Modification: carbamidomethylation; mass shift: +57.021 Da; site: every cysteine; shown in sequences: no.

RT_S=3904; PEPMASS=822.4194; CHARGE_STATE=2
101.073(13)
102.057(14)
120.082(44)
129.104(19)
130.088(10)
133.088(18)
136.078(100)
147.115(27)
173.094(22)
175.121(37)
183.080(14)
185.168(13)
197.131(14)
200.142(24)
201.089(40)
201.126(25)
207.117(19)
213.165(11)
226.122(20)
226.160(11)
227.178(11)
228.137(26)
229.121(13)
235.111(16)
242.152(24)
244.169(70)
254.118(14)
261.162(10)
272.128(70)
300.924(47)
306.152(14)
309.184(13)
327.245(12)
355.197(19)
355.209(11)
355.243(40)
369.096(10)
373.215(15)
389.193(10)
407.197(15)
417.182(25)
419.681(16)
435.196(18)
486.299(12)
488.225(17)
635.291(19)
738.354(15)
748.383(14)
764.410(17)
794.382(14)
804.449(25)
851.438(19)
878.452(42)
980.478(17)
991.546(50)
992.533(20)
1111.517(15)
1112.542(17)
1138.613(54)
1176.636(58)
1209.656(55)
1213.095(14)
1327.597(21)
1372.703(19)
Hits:
1. EAAYAFINFMLEPK, confident, 99%
Molecular formula: C78H114N16O21S; Precursor error: +10.8 ppm; Share of listed intensity explained: 62%; Bonds covered: 11 of 13; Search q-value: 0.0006; Protein match: ABC transporter substrate-binding protein (RAK27_03820, A0AAW9JQC4); Residues: 276-289; Precursor neutral mass: 1642.824 Da; Order not fixed by the main ion series: E1-A2, F9-M10
Annotated peaks: a(1) 102.06; imm(F) 120.08; y(1)-H2O 129.10; y(1)-NH3 130.09; imm(Y) 136.08; y(1) 147.12; a(2) 173.09; b(2)-H2O 183.08; internal IN-CO 200.14; b(2) 201.09; internal AY-CO 207.12; y(2)-H2O 226.16; internal IN 228.14; internal AY 235.11; y(2) 244.17; b(3)-H2O 254.12; internal FI 261.16; b(3) 272.13; internal AAY 306.15; y(3)-H2O 355.20; y(3) 373.22; a(4) 407.20; b(4)-H2O 417.18; b(4) 435.20; y(4) 486.30; b(5)-H2O 488.23; b(6)-H2O 635.29; b(7)-H2O 748.38; y(6) 764.41; y(7) 878.45; y(8) 991.55; y(9) 1138.61; y(10) 1209.66; y(11) 1372.70

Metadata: Experimental condition: material: bacterial cells; medium: meat simulation medium; time: exponential growth phase. The proteins had been digested by trypsin. The instrument in this experiment was Q Exactive HF-X; ions were fragmented by HCD.